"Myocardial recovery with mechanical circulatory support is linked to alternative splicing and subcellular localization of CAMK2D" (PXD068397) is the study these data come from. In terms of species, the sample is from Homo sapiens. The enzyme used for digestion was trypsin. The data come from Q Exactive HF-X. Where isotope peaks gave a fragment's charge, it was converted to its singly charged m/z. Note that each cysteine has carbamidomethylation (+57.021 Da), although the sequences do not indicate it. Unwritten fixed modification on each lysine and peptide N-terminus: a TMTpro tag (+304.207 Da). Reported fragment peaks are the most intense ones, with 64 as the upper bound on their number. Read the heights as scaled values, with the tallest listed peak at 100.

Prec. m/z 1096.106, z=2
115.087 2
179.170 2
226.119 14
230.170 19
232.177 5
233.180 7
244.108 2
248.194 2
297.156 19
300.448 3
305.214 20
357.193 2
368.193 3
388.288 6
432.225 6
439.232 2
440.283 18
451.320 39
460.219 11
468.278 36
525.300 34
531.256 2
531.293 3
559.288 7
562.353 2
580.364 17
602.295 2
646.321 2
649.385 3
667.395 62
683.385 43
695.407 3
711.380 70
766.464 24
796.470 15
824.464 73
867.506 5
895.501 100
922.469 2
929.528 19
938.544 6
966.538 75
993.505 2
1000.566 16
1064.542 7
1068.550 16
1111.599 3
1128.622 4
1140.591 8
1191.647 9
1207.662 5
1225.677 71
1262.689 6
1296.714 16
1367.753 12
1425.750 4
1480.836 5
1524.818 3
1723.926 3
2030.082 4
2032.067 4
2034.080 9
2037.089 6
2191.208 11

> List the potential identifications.
  YGWLAAPQAYVSEK: almost certain, 99%

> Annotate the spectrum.
ion	m/z
int. PQ	226.119
int. GW	244.108
int. APQ	297.156
cleaved tag	305.214
int. GWL	357.193
int. AAPQ	368.193
a_1	440.283
y_1	451.320
int. PQAY	460.219
b_1	468.278
b_2	525.300
int. PQAYV	559.288
y_2-H2O	562.353
y_2	580.364
int. PQAYVS	646.321
y_3-H2O	649.385
y_3	667.395
a_3	683.385
b_3	711.380
y_4	766.464
a_4	796.470
b_4	824.464
a_5	867.506
b_5	895.501
y_5	929.528
a_6	938.544
b_6	966.538
y_6	1000.566
y_7-NH3	1111.599
y_7	1128.622
b_8	1191.647
y_8-H2O	1207.662
y_8	1225.677
b_9	1262.689
y_9	1296.714
y_10	1367.753
b_10	1425.750
y_11	1480.836
b_11	1524.818
y_13	1723.926
parent	2191.208

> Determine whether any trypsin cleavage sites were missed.
Count: 0.

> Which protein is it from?
1,4-alpha-glucan-branching enzyme (GBE1, Q04446), residues 594 to 607.